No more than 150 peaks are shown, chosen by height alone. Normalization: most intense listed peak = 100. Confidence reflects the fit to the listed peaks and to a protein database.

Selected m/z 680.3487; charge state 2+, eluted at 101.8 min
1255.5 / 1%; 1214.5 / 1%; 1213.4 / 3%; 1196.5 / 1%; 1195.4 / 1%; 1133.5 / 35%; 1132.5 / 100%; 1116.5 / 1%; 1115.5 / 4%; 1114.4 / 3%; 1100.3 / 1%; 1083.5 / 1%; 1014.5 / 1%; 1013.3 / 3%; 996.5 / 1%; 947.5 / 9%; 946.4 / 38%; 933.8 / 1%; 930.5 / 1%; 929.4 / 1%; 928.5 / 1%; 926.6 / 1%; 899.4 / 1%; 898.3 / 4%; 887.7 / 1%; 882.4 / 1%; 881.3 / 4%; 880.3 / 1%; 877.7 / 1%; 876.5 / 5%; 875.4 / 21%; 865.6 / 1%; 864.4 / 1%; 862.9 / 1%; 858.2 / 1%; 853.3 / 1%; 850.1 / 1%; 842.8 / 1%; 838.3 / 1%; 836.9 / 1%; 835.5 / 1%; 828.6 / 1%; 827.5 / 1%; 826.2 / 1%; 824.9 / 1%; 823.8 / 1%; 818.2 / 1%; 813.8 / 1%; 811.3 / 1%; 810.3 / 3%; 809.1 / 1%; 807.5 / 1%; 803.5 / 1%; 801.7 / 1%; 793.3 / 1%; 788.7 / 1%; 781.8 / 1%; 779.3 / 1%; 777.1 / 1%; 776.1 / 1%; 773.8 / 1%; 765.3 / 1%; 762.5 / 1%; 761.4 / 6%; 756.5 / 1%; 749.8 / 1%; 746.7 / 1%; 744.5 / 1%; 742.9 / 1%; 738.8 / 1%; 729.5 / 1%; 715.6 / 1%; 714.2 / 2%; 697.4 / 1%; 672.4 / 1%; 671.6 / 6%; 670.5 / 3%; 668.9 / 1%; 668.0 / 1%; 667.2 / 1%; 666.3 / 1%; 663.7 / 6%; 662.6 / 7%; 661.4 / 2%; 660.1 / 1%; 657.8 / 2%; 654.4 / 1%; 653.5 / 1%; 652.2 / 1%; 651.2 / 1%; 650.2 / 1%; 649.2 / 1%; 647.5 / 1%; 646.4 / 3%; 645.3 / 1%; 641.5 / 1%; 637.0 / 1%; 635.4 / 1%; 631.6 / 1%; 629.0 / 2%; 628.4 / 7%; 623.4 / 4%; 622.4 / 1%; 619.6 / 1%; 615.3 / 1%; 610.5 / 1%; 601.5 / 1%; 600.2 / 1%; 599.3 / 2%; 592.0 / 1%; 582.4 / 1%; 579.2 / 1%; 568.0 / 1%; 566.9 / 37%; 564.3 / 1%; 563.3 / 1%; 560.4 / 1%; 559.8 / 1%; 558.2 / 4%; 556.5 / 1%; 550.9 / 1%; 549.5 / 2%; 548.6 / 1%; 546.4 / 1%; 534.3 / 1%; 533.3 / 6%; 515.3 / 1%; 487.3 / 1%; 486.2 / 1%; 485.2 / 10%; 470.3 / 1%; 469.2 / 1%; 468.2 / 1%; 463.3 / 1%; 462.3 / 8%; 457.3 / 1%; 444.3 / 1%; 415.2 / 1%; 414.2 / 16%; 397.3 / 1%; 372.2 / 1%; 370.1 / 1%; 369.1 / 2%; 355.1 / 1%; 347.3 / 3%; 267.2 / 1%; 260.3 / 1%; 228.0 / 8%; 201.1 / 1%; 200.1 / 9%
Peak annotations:
mz,ion
200.1,a2
228.0,b2
347.3,y3
414.2,b3
415.2,b3 13C
462.3,y4
463.3,y4 13C
485.2,b4
486.2,b4 13C
533.3,y5
534.3,y5 13C
566.9,y10^2+
623.4,y11^2+
628.4,y6-18
646.4,y6
647.5,y6 13C
714.2,b6
761.4,y7
762.5,y7 13C
810.3,b7-17
811.3,b7-17 13C
875.4,y8
876.5,y8 13C
881.3,b8-17
882.4,b8-17 13C
898.3,b8
899.4,b8 13C
946.4,y9
947.5,y9 13C
1013.3,b9
1014.5,b9 13C
1114.4,y10-18
1115.5,y10-17
1116.5,y10-17 13C
1132.5,y10
1133.5,y10 13C
1213.4,b11
1214.5,b11 13C
Candidates, best first: {"NIWANDLADSLK": "99%"}
Modifications: none; Theoretical neutral mass: 1358.6830 Da; Mass error: -0.1 ppm; Intensity explained: 78%; Bonds covered: 10 of 11

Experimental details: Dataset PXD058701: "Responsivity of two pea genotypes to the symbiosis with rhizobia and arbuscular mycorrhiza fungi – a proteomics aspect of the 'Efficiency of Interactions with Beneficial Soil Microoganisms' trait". Biological source: Lathyrus oleraceus. The proteins underwent trypsin digestion. Data were collected with CID fragmentation on LTQ Orbitrap. Fragments were measured at unit resolution, so match them within 0.5 m/z.